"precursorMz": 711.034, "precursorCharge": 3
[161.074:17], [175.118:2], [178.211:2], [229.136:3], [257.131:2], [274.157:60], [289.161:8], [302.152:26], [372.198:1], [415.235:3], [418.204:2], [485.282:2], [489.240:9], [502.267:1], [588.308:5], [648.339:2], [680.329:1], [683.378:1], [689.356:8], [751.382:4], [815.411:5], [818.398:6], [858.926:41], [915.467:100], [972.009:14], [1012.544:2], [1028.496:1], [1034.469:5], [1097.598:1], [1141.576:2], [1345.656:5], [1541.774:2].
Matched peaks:
mz,ion
175.118,y(1)
289.161,y(2)
418.204,y(3)
489.240,y(4)
588.308,y(5)
689.356,y(6)
818.398,y(7)
1034.469,y(9)
1345.656,y(12)
751.382,y(13)²⁺
815.411,y(14)²⁺
858.926,y(15)²⁺
915.467,y(16)²⁺
972.009,y(17)²⁺
302.152,b(2)
415.235,b(3)
502.267,b(4)
648.339,b(11)-H2O²⁺
161.074,a(1)
274.157,a(2)
372.198,int. SQR
485.282,int. ISQR
Best hit: [+57.0215]-MLISQRPTLSEETVAENR
Certainty: 85%
Modified residues: carbamidomethylation on the N-terminus
Molecular formula: C88H151N27O32S
Monoisotopic mass: 2130.0739 Da
Share of listed intensity explained: 95%
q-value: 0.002
Protein: DNA-directed RNA polymerase subunit alpha (rpoA, A0QSL8)
Position in protein: 1-18
Order not shown by the fragments: P7-L9, S10-E11

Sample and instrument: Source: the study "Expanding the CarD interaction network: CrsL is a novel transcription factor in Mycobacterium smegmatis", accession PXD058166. Taxon: Mycolicibacterium smegmatis. Conditions of this sample: material: cells; genotype: CarD-FLAG; treatment: anhydrotetracycline induction; dose: 1 ng/mL anhydrotetracycline; time: exponential phase (6 h); medium: Middlebrook 7H9 with 0.2% glycerol and 0.05% Tween 80; extract: anti-FLAG immunoprecipitation eluate. The digesting enzyme was trypsin. Instrument and fragmentation method: Orbitrap Fusion Lumos, HCD.